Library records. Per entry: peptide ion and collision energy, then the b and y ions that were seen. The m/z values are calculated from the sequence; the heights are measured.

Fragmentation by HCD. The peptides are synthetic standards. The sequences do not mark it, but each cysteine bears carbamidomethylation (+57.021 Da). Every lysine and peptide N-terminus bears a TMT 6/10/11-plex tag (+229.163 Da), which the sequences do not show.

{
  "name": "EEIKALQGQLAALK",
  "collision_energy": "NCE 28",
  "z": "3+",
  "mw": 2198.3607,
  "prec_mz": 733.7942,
  "mzs": [359.21, 376.28, 479.80, 488.26, 489.36, 515.32, 529.33, 560.40, 571.86, 585.87, 601.34, 631.43, 635.89, 664.40, 744.52, 784.97, 800.02, 820.49, 856.01, 872.58, 912.55, 921.08, 929.60, 1057.66],
  "intensities": [110, 539, 170, 120, 390, 210, 30, 569, 769, 20, 50, 789, 999, 300, 260, 969, 70, 559, 370, 40, 200, 60, 190, 100],
  "label": ["b1", "y1", "b4²⁺", "b2", "y2", "b5²⁺", "y8²⁺", "y3", "b6²⁺", "y9²⁺", "b3", "y4", "b7²⁺", "b8²⁺", "y5", "b10²⁺", "y11²⁺", "b11²⁺", "b12²⁺", "y6", "b13²⁺", "y13²⁺", "y7", "y8"]
}

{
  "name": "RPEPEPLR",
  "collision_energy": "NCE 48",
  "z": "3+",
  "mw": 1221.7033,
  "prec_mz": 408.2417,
  "mzs": [175.12, 193.13, 193.64, 242.17, 288.20, 306.18, 306.69, 355.21, 385.26, 419.23, 419.73, 468.26, 483.32, 514.30, 611.35, 612.37, 740.39, 837.45, 838.46],
  "intensities": [999, 30, 100, 60, 100, 20, 549, 250, 599, 30, 300, 40, 40, 60, 250, 100, 20, 50, 30],
  "label": ["y1", "y3²⁺", "b1²⁺", "b2²⁺", "y2", "y5²⁺", "b3²⁺", "b4²⁺", "y3", "y7²⁺", "b5²⁺", "b6²⁺", "b2", "y4", "y5", "b3", "y6", "y7", "b5"]
}

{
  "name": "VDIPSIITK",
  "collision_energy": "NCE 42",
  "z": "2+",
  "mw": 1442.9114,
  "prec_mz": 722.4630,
  "mzs": [329.24, 376.28, 444.27, 477.32, 557.35, 558.35, 590.41, 654.40, 703.49, 741.43, 790.52, 854.52, 887.58, 967.60, 1000.66, 1115.69],
  "intensities": [120, 240, 999, 180, 170, 30, 100, 20, 30, 60, 30, 40, 200, 20, 30, 20],
  "label": ["b1", "y1", "b2", "y2", "b3", "y8²⁺", "y3", "b4", "y4", "b5", "y5", "b6", "y6", "b7", "y7", "y8"]
}

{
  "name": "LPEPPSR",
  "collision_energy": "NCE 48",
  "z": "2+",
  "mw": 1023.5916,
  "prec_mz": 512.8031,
  "mzs": [175.12, 228.63, 262.15, 343.25, 359.20, 440.31, 456.26, 569.35, 682.35],
  "intensities": [360, 10, 40, 589, 110, 50, 999, 310, 120],
  "label": ["y1", "y4²⁺", "y2", "b1", "y3", "b2", "y4", "b3", "y6"]
}

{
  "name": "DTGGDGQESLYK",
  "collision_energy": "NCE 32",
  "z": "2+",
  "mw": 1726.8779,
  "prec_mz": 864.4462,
  "mzs": [345.20, 376.28, 446.24, 503.27, 539.34, 560.29, 652.42, 675.31, 692.35, 732.34, 739.46, 860.39, 868.50, 989.44, 996.56, 1053.58, 1076.47, 1168.60, 1189.55, 1225.63, 1282.65, 1352.62, 1383.70],
  "intensities": [410, 490, 150, 80, 360, 70, 120, 999, 10, 60, 290, 130, 110, 200, 30, 619, 130, 40, 150, 50, 100, 130, 160],
  "label": ["b1", "y1", "b2", "b3", "y2", "b4", "y3", "b5", "y11²⁺", "b6", "y4", "b7", "y5", "b8", "y6", "y7", "b9", "y8", "b10", "y9", "y10", "b11", "y11"]
}

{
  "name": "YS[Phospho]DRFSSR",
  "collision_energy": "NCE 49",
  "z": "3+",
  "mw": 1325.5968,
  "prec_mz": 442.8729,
  "mzs": [175.12, 262.15, 326.68, 349.18, 393.23, 496.25],
  "intensities": [999, 200, 170, 529, 120, 519],
  "label": ["y1", "y2", "y5²⁺", "y3", "b1", "y4"]
}

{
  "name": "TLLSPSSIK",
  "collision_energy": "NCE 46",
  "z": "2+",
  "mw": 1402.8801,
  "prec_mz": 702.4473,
  "mzs": [331.22, 332.22, 376.28, 444.30, 489.36, 557.39, 576.39, 644.42, 663.42, 760.48, 828.50, 847.51],
  "intensities": [999, 120, 440, 679, 120, 300, 100, 130, 60, 140, 20, 60],
  "label": ["b1", "y4²⁺", "y1", "b2", "y2", "b3", "y3", "b4", "y4", "y5", "b6", "y6"]
}

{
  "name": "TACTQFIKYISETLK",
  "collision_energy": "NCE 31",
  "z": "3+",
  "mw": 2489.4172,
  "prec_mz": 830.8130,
  "mzs": [376.28, 704.90, 720.45, 786.44, 806.48, 842.98, 919.57],
  "intensities": [999, 999, 500, 999, 999, 999, 500],
  "label": ["y1", "b8²⁺", "y8²⁺", "b9²⁺", "y5", "b10²⁺", "y6"]
}